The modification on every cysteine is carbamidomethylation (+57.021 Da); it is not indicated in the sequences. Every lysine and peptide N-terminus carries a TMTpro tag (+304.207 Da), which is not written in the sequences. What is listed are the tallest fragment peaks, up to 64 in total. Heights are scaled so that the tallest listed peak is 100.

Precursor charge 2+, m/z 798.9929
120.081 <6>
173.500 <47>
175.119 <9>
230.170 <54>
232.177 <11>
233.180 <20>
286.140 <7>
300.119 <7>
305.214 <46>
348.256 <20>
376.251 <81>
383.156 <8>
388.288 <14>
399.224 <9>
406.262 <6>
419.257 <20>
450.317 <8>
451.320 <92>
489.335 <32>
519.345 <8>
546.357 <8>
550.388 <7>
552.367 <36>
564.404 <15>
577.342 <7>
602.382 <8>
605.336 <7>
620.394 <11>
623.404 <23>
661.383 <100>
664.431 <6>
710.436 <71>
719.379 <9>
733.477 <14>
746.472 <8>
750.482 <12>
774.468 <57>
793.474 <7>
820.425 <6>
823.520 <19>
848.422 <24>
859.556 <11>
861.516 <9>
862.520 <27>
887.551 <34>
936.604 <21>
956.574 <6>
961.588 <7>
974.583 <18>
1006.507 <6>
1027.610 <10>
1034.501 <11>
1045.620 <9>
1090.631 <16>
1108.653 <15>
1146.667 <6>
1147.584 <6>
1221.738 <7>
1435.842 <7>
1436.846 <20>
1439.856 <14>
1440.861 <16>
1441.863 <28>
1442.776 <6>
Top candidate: ALGDLISATK - very high
Molecular formula: C59[13C]14H127N13[15N]4O21; Monoisotopic mass: 1595.9744 Da; Precursor error: -1.9 ppm; Order taken from the database: none
Identified fragments:
286.140,internal LGD
305.214,tag ion
348.256,a1
376.251,b1
399.224,internal LGDL
451.320,y1
489.335,b2
546.357,b3
552.367,y2
623.404,y3
661.383,b4
710.436,y4
746.472,a5
774.468,b5
823.520,y5
859.556,a6
887.551,b6
936.604,y6
956.574,b7-H2O
974.583,b7
1027.610,b8-H2O
1045.620,b8
1108.653,y8
1146.667,b9
1221.738,y9

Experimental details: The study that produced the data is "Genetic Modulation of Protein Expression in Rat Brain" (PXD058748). The sample originates from Rattus norvegicus. Conditions of this sample: material: whole brain. The proteins underwent trypsin digestion. Tandem mass spectra were obtained on Orbitrap Fusion by means of HCD fragmentation.